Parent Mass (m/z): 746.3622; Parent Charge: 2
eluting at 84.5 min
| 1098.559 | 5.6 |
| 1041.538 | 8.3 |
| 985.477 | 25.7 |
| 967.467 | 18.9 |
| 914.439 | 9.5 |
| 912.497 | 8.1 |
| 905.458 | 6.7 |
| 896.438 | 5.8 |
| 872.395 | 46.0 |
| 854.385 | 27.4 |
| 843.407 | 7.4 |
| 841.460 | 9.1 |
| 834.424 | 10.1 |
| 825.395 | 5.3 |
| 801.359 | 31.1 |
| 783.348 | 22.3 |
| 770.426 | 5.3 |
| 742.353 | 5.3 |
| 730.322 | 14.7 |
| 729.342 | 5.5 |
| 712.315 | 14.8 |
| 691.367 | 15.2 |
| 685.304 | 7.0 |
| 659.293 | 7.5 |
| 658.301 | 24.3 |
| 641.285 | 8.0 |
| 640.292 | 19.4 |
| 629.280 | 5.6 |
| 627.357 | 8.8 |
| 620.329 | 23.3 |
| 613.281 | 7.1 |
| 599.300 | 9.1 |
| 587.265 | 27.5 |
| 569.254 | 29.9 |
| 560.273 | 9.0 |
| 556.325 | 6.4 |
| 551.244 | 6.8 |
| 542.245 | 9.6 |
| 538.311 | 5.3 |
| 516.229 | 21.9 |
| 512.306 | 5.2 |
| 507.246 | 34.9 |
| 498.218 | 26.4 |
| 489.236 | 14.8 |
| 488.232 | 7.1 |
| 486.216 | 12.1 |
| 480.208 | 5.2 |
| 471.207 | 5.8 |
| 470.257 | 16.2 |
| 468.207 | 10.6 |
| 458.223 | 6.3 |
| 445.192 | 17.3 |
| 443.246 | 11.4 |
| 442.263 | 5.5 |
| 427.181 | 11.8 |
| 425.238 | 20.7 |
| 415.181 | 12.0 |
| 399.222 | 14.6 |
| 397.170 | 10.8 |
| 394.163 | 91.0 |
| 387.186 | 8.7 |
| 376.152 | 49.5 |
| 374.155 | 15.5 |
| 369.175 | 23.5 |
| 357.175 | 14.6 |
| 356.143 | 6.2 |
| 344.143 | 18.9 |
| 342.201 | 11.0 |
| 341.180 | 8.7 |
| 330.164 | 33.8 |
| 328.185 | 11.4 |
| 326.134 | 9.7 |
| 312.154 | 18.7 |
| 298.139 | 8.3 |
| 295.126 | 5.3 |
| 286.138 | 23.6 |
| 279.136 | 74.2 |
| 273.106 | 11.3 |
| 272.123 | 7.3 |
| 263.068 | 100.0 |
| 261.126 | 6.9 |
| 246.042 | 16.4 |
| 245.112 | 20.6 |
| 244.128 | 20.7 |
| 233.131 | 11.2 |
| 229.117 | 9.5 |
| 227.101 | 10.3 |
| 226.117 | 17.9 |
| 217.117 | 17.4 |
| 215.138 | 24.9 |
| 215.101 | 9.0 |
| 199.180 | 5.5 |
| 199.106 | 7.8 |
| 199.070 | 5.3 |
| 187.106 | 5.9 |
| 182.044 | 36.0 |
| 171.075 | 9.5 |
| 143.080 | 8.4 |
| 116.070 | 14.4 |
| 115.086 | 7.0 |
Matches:
1. AATE(me)EAAE(me)ALIDM(ox)L (probable, 90%)
Elemental formula: C63H106N14O25S
Monoisotopic mass: 1490.7174 Da
Intensity explained: 74%
Order taken from the database: M13-L14
Peak annotations: [(263.068, "int DM(ox)"), (394.163, "y3"), (279.136, "y2"), (376.152, "y3-H2O"), (872.395, "b9"), (507.246, "y4"), (330.164, "y3-CH4SO"), (801.359, "b8"), (569.254, "b6-H2O"), (587.265, "b6"), (854.385, "b9-H2O"), (498.218, "b5-H2O"), (985.477, "b10"), (215.138, "y2-CH4SO"), (658.301, "b7"), (286.138, "int AAE(me)"), (369.175, "b4-H2O"), (620.329, "y5"), (783.348, "b8-H2O"), (516.229, "b5"), (244.128, "b3"), (245.112, "int TE(me)"), (640.292, "b7-H2O"), (344.143, "int E(me)EA"), (967.467, "b10-H2O"), (226.117, "b3-H2O"), (217.117, "int TE(me)-CO"), (445.192, "int ATE(me)E"), (374.155, "int TE(me)E"), (691.367, "y6"), (489.236, "y4-H2O"), (357.175, "int AAE(me)A"), (399.222, "int AE(me)AL"), (415.181, "int E(me)EAA"), (443.246, "y4-CH4SO"), (328.185, "int E(me)AL"), (273.106, "int E(me)E"), (342.201, "int LID"), (227.101, "int TE(me)-H2O"), (834.424, "y7"), (326.134, "int E(me)EA-H2O"), (229.117, "int ID"), (841.460, "y8-CH4SO"), (215.101, "int AE(me)"), (387.186, "b4"), (143.080, "b2"), (1041.538, "y10-CH4SO"), (912.497, "y9-CH4SO"), (272.123, "int EAA"), (488.232, "a5"), (115.086, "a2"), (261.126, "y2-H2O"), (905.458, "y8"), (356.143, "int TE(me)E-H2O"), (187.106, "int AE(me)-CO"), (1098.559, "b11"), (770.426, "y7-CH4SO")]

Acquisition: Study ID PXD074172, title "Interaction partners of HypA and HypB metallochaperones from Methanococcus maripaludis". organism=Methanococcus maripaludis. Sample details: material: Strep-Tactin affinity-purified protein complexes. Protease for the digest: trypsin. MS instrument: Orbitrap Fusion Lumos.